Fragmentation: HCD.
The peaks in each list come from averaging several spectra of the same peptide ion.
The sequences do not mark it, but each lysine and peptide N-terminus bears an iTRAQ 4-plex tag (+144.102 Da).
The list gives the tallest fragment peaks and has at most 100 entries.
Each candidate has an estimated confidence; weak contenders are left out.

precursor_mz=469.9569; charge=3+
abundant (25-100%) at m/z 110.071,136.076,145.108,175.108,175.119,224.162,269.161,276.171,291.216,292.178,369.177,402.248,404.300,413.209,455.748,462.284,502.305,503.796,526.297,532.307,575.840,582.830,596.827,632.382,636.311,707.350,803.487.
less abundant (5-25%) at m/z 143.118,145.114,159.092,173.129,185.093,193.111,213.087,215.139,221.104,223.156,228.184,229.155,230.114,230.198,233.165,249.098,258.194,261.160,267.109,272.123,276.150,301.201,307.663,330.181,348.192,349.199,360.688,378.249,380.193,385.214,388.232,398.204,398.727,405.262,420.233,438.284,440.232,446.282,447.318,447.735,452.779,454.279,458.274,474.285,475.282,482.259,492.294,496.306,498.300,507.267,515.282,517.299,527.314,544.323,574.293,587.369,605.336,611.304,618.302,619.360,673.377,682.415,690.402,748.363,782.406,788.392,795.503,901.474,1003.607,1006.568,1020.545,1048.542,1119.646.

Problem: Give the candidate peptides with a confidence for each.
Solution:
- LFSILNEKR	99%

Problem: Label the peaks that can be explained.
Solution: 145.11 tag ion, 175.12 y1, 224.16 y2^2+, 230.20 a1, 258.19 b1, 402.25 y5^2+, 405.26 b2, 447.32 y2, 474.29 b3-H2O, 475.28 b3-H2O M+1, 492.29 b3, 502.31 y7^2+, 575.84 y8^2+, 587.37 b4-H2O, 673.38 y4-NH3, 690.40 y4, 803.49 y5, 1003.61 y7